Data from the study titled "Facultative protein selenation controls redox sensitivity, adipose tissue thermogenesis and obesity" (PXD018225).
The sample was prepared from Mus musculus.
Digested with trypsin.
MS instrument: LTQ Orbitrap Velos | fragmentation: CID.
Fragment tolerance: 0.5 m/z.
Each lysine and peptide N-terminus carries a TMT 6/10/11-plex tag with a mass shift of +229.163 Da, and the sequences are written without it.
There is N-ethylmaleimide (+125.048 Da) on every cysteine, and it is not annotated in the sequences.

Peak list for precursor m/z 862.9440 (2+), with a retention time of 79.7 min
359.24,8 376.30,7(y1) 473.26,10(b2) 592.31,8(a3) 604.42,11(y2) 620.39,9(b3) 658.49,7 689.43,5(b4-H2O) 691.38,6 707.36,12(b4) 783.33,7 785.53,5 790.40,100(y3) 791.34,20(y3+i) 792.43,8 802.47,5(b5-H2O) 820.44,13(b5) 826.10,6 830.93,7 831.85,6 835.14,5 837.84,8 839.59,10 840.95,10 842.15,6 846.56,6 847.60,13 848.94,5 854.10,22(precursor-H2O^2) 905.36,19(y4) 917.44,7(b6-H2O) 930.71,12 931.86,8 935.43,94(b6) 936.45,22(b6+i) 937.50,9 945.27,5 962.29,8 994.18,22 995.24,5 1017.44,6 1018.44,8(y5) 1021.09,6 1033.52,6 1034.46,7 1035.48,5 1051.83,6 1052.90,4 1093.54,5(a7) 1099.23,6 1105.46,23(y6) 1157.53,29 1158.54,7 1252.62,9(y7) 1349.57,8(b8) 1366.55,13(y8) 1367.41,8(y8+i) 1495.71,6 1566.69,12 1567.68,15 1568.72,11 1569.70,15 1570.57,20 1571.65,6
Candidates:
- ENFSLDWCK (prob. 0.99)
PTMs: only the fixed ones
Backbone bonds with an ion: 8 of 8
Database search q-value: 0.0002
Protein match: Thymidylate kinase (Dtymk, P97930)
Species: Mus musculus